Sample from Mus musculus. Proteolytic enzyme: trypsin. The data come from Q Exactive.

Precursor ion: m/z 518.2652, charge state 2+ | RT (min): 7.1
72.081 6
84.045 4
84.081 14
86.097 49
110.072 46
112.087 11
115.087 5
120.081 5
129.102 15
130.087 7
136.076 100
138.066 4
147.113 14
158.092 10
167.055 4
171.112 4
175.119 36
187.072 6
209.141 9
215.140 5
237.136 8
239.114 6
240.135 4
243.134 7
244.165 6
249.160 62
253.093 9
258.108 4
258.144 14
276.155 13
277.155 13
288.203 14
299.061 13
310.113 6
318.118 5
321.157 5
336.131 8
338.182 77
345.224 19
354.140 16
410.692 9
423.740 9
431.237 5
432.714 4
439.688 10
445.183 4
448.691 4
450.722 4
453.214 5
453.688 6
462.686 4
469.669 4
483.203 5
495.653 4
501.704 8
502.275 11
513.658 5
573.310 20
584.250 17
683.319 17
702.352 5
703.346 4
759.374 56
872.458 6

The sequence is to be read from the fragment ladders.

Precursor m/z 518.2652 at 2+ works out to 1034.516 Da neutral mass.

The y ions, taken from the C-terminus, build up from water plus a proton (19.018):
y1 175.119: +156.101 = R
y 431.237: +256.118 = perhaps Q + Q
y 502.275: +71.038 = A
y 573.310: +71.035 = A
y 702.352: +129.042 = E
y 759.374: +57.022 = G
y 872.458: +113.084 = L/I
From the last y ion up to MH+: 163.07 = Y

Combined: YLGEAA[gap 256.118]R. These steps give only the mass of each gap. L = Leu or Ile.

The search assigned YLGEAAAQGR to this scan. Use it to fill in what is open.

256.118 Da is AQG, whose residues add up to 256.117.
The peptide's calculated mass is 1034.515 Da.

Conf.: firm
Ions assigned:
mz,ion
136.076,imm(Y)
249.160,a2
759.374,y8
86.097,imm(L/I)
175.119,y1
573.310,y6
277.155,b2
502.275,y5
112.087,imm(R-NH3)
158.092,y1-NH3
187.072,int(GE)
872.458,y9
431.237,y4
702.352,y7
84.045,imm(E-H2O)
258.108,int(GEA)
171.112,int(LG)